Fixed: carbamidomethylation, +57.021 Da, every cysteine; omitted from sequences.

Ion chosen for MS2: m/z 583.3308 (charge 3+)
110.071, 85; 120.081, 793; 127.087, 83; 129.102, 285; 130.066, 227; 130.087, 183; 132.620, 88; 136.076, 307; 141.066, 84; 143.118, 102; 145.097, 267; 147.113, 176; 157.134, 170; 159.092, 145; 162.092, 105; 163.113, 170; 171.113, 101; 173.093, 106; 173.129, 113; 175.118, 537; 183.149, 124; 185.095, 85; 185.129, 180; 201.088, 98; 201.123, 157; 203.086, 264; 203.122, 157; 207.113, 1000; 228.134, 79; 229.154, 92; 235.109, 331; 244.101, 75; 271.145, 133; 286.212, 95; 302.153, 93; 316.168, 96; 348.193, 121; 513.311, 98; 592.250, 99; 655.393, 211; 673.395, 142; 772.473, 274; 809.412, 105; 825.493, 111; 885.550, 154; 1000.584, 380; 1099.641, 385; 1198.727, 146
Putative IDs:
1. SFLAMVVDIVQELKR - secure
Mods: none | Monoisotopic mass: 1746.9702 Da | Precursor error: +0.2 ppm | Share of listed intensity explained: 57% | Bond coverage: 9 of 14 | From protein: Pyridoxal kinase (PDXK, G1U2B5) | Protein positions: 89-103 | Taxon: Oryctolagus cuniculus | Stretches of unproven order: S1-F2, A4-M5, Q11-K14
Peaks accounted for: 120.08: F immonium, 157.13: int(LA-CO), 175.12: y1, 185.13: int(LA), 203.09: int(AM), 207.11: a2, 228.13: int(VQ), 235.11: b2, 302.15: int(AMV), 316.17: int(LAM), 348.19: b3, 655.39: y5-H2O, 673.40: y5, 772.47: y6, 885.55: y7, 1000.58: y8, 1099.64: y9, 1198.73: y10

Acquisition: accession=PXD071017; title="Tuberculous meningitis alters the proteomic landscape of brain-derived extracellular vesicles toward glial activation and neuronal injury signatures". Biological source: Oryctolagus cuniculus. Proteolytic enzyme: trypsin. Acquired on Orbitrap Exploris 240.